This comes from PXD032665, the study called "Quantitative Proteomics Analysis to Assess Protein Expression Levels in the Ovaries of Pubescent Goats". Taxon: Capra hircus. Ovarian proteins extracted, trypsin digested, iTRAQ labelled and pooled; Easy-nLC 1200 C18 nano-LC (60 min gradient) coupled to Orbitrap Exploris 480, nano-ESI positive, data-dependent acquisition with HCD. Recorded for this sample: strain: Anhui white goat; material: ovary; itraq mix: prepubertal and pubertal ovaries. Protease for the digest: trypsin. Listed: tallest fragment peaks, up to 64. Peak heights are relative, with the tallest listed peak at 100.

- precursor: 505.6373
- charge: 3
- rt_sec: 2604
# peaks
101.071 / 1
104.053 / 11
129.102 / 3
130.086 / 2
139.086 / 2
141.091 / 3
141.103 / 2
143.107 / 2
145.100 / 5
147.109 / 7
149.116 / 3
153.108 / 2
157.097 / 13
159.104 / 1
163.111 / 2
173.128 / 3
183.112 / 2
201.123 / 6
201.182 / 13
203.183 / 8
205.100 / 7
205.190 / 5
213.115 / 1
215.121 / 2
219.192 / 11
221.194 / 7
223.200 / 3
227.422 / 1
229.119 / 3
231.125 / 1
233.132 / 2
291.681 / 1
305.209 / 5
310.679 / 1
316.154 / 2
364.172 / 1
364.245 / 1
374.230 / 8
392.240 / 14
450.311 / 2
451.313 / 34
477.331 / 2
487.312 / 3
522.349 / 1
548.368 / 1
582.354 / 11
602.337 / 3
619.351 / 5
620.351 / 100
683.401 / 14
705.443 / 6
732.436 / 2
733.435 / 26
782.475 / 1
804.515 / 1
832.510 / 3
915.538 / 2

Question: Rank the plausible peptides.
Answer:
1. [+304.2054]-SLDLVTMK[+304.2054]	99%

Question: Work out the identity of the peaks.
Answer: [(451.313, "y1"), (582.354, "y2"), (291.681, "y2^2"), (683.401, "y3"), (782.475, "y4"), (392.240, "b1"), (620.351, "b3"), (733.435, "b4"), (832.510, "b5"), (487.312, "b2-H2O"), (602.337, "b3-H2O"), (915.538, "b6-H2O"), (364.245, "a1"), (477.331, "a2"), (705.443, "a4"), (173.128, "internal VT-CO"), (183.112, "internal VT-H2O"), (201.123, "internal VT"), (229.119, "internal LD"), (104.053, "immonium M"), (305.209, "cleaved tag")]

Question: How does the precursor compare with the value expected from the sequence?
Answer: From the calculated m/z, 505.6406, an error of -6.5 ppm follows.